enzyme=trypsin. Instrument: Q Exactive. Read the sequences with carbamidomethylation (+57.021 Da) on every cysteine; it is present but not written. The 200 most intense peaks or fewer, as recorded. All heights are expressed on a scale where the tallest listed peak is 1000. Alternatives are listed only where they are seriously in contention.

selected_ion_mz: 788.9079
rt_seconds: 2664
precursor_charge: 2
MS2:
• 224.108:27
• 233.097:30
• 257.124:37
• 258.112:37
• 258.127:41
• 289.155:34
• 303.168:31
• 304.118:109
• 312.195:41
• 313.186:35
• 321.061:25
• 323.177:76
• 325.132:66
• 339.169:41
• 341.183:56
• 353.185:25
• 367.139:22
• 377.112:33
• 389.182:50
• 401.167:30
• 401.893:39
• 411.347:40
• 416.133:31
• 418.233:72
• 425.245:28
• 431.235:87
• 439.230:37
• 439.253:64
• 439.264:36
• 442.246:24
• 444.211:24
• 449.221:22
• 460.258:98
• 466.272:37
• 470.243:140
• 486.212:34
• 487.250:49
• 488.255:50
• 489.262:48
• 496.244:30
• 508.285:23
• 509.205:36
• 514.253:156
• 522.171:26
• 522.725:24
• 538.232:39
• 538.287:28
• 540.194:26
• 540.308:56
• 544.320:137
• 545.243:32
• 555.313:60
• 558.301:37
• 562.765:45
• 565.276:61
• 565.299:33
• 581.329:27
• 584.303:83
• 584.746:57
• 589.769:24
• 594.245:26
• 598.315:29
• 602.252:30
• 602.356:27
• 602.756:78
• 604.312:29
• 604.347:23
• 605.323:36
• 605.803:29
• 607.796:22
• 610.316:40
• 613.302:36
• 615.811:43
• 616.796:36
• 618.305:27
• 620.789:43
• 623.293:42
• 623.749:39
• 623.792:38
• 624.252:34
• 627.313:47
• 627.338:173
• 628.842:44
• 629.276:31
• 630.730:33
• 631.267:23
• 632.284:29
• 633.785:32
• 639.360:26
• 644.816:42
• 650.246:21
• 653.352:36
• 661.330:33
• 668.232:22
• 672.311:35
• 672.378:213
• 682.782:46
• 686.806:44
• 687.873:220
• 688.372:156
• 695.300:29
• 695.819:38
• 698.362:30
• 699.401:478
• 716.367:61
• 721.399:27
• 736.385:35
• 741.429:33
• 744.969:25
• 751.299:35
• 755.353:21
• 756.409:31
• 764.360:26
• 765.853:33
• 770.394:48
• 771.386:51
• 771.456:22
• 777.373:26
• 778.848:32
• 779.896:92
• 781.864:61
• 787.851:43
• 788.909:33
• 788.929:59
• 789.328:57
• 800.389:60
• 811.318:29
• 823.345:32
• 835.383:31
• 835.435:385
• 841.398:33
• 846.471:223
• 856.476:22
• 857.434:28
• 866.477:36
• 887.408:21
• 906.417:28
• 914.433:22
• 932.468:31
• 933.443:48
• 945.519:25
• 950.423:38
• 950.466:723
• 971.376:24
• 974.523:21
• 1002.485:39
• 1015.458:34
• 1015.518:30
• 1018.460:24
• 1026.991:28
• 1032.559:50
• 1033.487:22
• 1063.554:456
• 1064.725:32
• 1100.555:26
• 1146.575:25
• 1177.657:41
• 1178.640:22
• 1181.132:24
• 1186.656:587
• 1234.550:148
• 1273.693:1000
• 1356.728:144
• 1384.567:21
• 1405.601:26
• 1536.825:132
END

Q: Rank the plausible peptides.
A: {"SDTPILDYQLQQR": "99%"}

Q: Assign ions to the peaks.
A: y10 (1273.69), y7 (950.47), y8 (1063.55), y6 (835.44), y11++ (687.87), y5 (672.38), b6 (627.34), b5 (514.25), y11++ M+1 (688.37), y11-H2O (1356.73), y4 (544.32), b3 (304.12), precursor-H2O++ (779.90), y3 (431.24), y6++ (418.23), internal-PILD (439.25), y7-NH3 (933.44), y10-NH3++ (628.84), internal-QQ (257.12), y12-H2O++ (736.39), b9-H2O (1015.46), y7-H2O (932.47), b5-H2O (496.24), b4 (401.17), b10 (1146.58), b9 (1033.49), b8-H2O (887.41)

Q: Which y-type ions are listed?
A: y3, y4, y5, y6, y7, y8, y10 and y11.